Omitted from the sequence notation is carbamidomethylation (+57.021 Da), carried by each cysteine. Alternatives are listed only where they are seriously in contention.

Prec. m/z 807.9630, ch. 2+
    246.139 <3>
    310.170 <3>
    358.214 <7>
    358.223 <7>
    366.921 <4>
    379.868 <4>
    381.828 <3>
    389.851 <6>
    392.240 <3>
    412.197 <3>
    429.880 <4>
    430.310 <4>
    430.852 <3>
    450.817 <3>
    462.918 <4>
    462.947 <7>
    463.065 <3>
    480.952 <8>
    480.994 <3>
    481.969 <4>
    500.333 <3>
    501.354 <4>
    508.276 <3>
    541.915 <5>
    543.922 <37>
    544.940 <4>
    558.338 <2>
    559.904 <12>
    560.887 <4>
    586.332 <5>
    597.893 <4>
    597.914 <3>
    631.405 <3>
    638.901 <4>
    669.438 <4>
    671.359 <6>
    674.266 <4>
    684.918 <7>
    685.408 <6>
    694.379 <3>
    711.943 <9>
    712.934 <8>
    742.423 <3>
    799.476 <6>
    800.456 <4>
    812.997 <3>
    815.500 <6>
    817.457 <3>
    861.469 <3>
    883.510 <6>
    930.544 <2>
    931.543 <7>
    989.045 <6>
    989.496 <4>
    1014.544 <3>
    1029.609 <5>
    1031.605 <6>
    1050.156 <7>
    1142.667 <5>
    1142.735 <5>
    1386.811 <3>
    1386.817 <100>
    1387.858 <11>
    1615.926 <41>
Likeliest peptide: EVPFIVDGKEAGLLK [fairly confident, 90%]
PTMs: none
Formula: C75H123N17O22
Intensity explained: 11%
Bonds covered: 7 of 14
Order taken from the database: E1-V2, P3-F4, G8-E10, G12-K15
Annotation:
    246.139 <3> ?
    310.170 <3> ?
    358.214 <7> ?
    358.223 <7> ?
    366.921 <4> ?
    379.868 <4> ?
    381.828 <3> ?
    389.851 <6> ?
    392.240 <3> ?
    412.197 <3> ?
    429.880 <4> ?
    430.310 <4> y4
    430.852 <3> ?
    450.817 <3> ?
    462.918 <4> ?
    462.947 <7> ?
    463.065 <3> ?
    480.952 <8> ?
    480.994 <3> ?
    481.969 <4> ?
    500.333 <3> ?
    501.354 <4> y5
    508.276 <3> ?
    541.915 <5> ?
    543.922 <37> ?
    544.940 <4> ?
    558.338 <2> a5
    559.904 <12> ?
    560.887 <4> ?
    586.332 <5> b5
    597.893 <4> ?
    597.914 <3> ?
    631.405 <3> ?
    638.901 <4> ?
    669.438 <4> ?
    671.359 <6> ?
    674.266 <4> ?
    684.918 <7> y13-H2O++
    685.408 <6> b6
    694.379 <3> ?
    711.943 <9> ?
    712.934 <8> ?
    742.423 <3> ?
    799.476 <6> ?
    800.456 <4> ?
    812.997 <3> ?
    815.500 <6> y8
    817.457 <3> ?
    861.469 <3> ?
    883.510 <6> ?
    930.544 <2> y9
    931.543 <7> ?
    989.045 <6> ?
    989.496 <4> ?
    1014.544 <3> ?
    1029.609 <5> y10
    1031.605 <6> ?
    1050.156 <7> ?
    1142.667 <5> y11
    1142.735 <5> ?
    1386.811 <3> y13
    1386.817 <100> ?
    1387.858 <11> ?
    1615.926 <41> ?

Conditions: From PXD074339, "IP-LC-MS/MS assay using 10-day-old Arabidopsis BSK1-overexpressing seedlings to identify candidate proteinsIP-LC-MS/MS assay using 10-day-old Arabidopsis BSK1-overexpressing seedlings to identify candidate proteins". The sample was obtained from Arabidopsis thaliana. Recorded for this sample: material: seedlings; time: 10 days; extract: anti-GFP immunoprecipitation. The sample was digested using trypsin. Fragment spectra were generated by CID and measured on timsTOF Pro.